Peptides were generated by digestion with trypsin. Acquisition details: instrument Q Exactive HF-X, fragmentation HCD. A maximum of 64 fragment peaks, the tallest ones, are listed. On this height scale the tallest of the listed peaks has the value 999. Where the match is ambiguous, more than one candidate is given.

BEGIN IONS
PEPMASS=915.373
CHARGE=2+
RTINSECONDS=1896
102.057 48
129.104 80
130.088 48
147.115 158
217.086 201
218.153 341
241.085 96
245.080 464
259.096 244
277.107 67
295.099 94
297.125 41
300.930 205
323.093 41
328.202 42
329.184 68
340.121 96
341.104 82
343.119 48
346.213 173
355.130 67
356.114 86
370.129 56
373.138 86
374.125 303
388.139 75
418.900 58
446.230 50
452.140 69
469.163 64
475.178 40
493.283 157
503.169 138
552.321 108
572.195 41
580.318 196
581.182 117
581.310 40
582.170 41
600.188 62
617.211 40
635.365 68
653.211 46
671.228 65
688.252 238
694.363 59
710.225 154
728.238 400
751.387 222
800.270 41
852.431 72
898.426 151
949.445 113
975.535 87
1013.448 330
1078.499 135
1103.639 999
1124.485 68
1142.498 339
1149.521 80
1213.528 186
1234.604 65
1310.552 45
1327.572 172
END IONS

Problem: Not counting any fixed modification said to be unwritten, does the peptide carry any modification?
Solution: Yes, this peptide has oxidation on M9.

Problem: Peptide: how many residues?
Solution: A total of 16 residues.

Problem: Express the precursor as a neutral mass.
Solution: That works out to 1828.731 Da: (m/z − 1.00728) × 2.

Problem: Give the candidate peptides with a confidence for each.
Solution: DEEENAEDM[Oxidation]GNSFQAK
Confidence in the match: firm, 99%
Other candidates: none close

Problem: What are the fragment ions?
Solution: 102.057: Imm-E, 129.104: y1-H2O, 130.088: y1-NH3, 147.115: y1, 217.086: a2, 218.153: y2, 241.085: internal EE-H2O, 245.080: b2, 259.096: internal EE, 328.202: y3-H2O, 329.184: y3-NH3, 346.213: y3, 355.130: internal EEN-H2O, 356.114: b3-H2O, 370.129: internal EEE-H2O, 373.138: internal EEN, 374.125: b3, 388.139: internal EEE, 493.283: y4, 503.169: b4, 580.318: y5, 600.188: b5-NH3, 617.211: b5, 671.228: b6-NH3, 688.252: b6, 694.363: y6, 751.387: y7, 800.270: b7-NH3, 898.426: y8, 949.445: y9-CH4SO, 1013.448: y9, 1078.499: y10-CH4SO, 1124.485: y10-H2O, 1142.498: y10, 1213.528: y11, 1310.552: y12-NH3, 1327.572: y12

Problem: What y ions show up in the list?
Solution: y1, y2, y3, y4, y5, y6, y7, y8, y9, y10, y11 and y12.

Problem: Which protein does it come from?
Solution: ABC transporter permease (BTBSAS_50134, A0A1D2LMK8, Brochothrix thermosphacta), residues 120 to 135.

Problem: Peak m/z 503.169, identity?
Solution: At m/z 503.169 the ion is b4, which denotes the first 4 residues (DEEE), charge 1+.

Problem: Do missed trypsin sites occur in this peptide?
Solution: Missed sites: 0.